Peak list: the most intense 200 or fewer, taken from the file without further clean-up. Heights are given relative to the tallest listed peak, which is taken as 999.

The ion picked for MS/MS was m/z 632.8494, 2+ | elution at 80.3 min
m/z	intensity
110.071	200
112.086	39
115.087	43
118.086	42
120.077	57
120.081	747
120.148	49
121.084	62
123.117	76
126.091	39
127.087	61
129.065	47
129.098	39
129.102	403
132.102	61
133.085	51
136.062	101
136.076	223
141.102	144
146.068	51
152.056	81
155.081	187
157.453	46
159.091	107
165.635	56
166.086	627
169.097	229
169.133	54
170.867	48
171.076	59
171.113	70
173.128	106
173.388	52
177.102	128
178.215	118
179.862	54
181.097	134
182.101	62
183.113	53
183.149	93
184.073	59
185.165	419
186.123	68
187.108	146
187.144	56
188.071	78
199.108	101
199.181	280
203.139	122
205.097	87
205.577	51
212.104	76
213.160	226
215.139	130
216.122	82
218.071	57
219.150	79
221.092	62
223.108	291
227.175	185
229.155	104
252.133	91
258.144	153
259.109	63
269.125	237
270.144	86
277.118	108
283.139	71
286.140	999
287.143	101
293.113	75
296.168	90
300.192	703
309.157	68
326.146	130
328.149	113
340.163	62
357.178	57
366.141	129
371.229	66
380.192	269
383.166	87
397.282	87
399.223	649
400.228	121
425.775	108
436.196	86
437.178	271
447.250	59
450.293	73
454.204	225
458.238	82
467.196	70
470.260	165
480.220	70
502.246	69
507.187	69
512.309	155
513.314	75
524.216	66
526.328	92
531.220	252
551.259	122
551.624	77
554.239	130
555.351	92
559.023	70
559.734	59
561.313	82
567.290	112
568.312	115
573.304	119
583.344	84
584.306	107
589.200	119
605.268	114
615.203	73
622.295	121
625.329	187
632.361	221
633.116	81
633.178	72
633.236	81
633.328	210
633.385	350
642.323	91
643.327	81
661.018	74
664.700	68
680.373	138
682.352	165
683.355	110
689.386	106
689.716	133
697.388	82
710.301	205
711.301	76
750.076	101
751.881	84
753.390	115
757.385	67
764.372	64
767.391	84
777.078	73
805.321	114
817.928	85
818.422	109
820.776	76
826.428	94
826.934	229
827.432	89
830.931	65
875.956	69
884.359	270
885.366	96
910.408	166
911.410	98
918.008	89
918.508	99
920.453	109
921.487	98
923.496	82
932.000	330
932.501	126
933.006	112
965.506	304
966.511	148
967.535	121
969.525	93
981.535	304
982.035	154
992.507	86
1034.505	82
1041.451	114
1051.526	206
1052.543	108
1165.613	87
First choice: DGILIAGGPGNPAL (prob. 99%)
Chemical formula: C56H93N15O18 | Explained intensity: 23% | Bond coverage: 9 of 13 | Protein's organism: Homo sapiens
Matched peaks:
mz,ion
132.102,y1 +L
203.139,y2 +A
300.192,y3 +P
568.312,y6 +PGN
625.329,y7 +G
682.352,y8 +G
753.390,y9 +A
286.140,b3 +DGI
399.223,b4 +L
512.309,b5 +I
583.344,b6 +A
697.388,b8 +GG
965.506,b11 +PGN
258.144,a3
371.229,a4
555.351,a6
212.104,internal GGP
269.125,internal PGN
283.139,internal NPA
326.146,internal GPGN
340.163,internal GNPA
397.282,internal GILI
287.143,b3+i
400.228,b4+i
513.314,b5+i
683.355,y8+i
966.511,b11+i

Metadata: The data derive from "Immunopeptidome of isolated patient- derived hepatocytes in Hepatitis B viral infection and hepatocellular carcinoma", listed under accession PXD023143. Sample source (organism): Homo sapiens. Sample details: extract: HLA-I bound peptides (immunoprecipitation). The peptides were analyzed without enzymatic digestion. For these measurements the instrument was Orbitrap Fusion Lumos and fragmentation was done by HCD.